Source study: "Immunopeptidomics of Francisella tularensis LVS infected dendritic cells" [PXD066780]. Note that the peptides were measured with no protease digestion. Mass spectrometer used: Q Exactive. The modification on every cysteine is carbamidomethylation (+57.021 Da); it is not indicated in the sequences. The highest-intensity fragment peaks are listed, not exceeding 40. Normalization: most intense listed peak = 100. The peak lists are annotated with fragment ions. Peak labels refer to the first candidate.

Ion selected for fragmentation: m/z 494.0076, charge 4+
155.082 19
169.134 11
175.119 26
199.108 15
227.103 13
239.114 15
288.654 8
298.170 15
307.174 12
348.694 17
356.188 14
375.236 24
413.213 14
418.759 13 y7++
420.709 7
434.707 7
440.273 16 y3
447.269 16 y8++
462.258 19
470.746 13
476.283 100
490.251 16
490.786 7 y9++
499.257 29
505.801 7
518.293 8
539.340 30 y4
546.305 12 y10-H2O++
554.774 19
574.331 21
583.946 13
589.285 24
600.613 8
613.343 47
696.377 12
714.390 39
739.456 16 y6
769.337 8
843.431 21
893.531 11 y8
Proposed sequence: ISKQEYDESGPSIVHRK, highly likely, 90%
PTMs: none | Formula: C85H137N25O29 | Precursor error: -0.1 ppm | Share of listed intensity explained: 16% | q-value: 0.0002 | Residues the ladder does not order: I1-E8, S12-I13, H15-K17